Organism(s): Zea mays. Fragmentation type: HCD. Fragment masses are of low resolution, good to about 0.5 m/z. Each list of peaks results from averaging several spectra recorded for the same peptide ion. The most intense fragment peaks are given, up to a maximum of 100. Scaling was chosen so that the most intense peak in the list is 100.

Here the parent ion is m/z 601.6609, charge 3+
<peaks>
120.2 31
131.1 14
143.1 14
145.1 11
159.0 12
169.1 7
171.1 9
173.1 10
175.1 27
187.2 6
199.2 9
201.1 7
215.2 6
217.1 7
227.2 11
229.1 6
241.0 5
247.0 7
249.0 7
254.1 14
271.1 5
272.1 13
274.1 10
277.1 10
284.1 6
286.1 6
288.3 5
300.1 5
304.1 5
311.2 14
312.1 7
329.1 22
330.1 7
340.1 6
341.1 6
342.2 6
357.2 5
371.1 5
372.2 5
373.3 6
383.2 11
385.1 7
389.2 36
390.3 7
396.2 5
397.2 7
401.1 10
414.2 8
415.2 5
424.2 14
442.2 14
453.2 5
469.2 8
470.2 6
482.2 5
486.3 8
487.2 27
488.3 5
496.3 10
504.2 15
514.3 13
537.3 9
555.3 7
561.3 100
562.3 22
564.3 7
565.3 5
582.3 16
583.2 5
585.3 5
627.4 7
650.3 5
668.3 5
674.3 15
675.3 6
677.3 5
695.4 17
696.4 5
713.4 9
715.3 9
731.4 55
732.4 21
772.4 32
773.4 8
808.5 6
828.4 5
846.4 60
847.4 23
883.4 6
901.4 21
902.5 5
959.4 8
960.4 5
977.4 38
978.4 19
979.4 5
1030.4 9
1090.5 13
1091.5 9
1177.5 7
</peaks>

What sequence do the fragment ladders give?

At charge 3+, a precursor m/z of 601.6609 gives a neutral mass of 1801.961 Da.

For the y series, read from the C-terminus and start from water plus a proton (19.018):
y1 175.1: +156.1 = R
y2 288.3: +113.2 = L/I
y3 389.2: +100.9 = T
y4 504.2: +115.0 = D
y5 561.3: +57.1 = G
y6 674.3: +113.0 = L/I
y7 731.4: +57.1 = G
y8 846.4: +115.0 = D
y9 977.4: +131.0 = M
y10 1090.5: +113.1 = L/I
Gap from the last y ion to MH+: 712.5 = a stretch of undetermined residues

b series read N-terminus first; origin at a proton (1.007):
b2 159.0: +158.0 = a gap that may be A + S, or G + T (this step gives no order)
b3 272.1: +113.1 = L/I
b4 329.1: +57.0 = G
b5 442.2: +113.1 = L/I
b? 713.4: +271.2 = a gap that may be D + R (this step gives no order)

Reading, N- to C-terminus: [158.0]LGL[271.2]LMDGLGDTLR (unresolved stretches are given as masses). L is written for L/I.

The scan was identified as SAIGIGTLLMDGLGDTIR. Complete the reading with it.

SA weighs 158.069, for the gap of 158.0.
GTL weighs 271.153, for the gap of 271.2.
Its calculated mass is 1801.961 Da, and the precursor gives 1801.961.

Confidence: high
Peak assignments: {"y1": 175.1, "y2": 288.3, "y3": 389.2, "y4": 504.2, "y5": 561.3, "y6": 674.3, "y7": 731.4, "y8": 846.4, "y9": 977.4, "y10": 1090.5, "b2": 159.0, "b3": 272.1, "b4": 329.1, "b5": 442.2, "b8": 713.4, "y2-NH3": 271.1, "y3-NH3": 372.2, "y4-H2O": 486.3, "y4-NH3": 487.2, "y8-H2O": 828.4, "y9-H2O": 959.4, "b3-H2O": 254.1, "b4-H2O": 311.2, "b5-H2O": 424.2, "b7-H2O": 582.3, "b8-H2O": 695.4, "b9-H2O": 808.5, "a5 or b9++": 414.2, "y3 isotope": 390.3, "y4-NH3 isotope": 488.3, "y5 isotope": 562.3, "b7-H2O isotope": 583.2, "y6 isotope": 675.3, "b8-H2O isotope": 696.4, "y7 isotope": 732.4, "y8 isotope": 847.4, "y9 isotope": 978.4, "y10 isotope": 1091.5}